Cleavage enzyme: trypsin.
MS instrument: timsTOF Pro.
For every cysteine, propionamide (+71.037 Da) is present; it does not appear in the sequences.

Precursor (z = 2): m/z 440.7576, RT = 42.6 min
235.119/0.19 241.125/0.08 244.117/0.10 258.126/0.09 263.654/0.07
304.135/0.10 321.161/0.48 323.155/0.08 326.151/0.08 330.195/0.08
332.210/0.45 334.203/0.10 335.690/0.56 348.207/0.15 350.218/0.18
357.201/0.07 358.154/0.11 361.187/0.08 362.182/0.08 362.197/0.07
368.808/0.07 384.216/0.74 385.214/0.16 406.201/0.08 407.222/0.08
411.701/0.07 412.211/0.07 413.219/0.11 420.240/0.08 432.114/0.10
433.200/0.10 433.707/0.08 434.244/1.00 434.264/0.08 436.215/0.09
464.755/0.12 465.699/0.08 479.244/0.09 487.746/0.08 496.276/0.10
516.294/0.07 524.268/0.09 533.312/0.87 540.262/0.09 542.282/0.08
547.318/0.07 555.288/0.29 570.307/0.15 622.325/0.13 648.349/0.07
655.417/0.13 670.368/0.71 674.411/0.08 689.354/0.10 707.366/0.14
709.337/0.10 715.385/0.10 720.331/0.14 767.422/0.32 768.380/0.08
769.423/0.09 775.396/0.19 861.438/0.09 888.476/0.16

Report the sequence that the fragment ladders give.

At charge 2+, a precursor m/z of 440.7576 gives a neutral mass of 879.501 Da.

y-ion series, C-terminus onward, starting at 19.018 (water plus a proton):
y2 321.161: +302.143 = maybe C(+71.04) + K; order not shown
y3 434.244: +113.083 = L/I
y4 533.312: +99.068 = V
y5 670.368: +137.056 = H
y6 767.422: +97.054 = P
What is left from the last y ion to MH+: 113.09 = L/I

Combined: LPHVL(302.143 Da). These steps give only the mass of each gap. I and L are not distinguished.

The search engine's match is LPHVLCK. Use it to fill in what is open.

- C(+71.04)K: calculated 302.141, observed 302.143
Its calculated mass is 879.500 Da, and the precursor gives 879.501.

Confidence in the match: very strong
Annotated peaks: 321.161 y2, 434.244 y3, 533.312 y4, 670.368 y5, 335.690 y5^2+, 767.422 y6, 384.216 y6^2+, 348.207 b3, 304.135 y2-NH3, 516.294 y4-NH3, 330.195 b3-H2O, 235.119 internal-PH, 350.218 internal-HVL, 524.268 internal-HVLC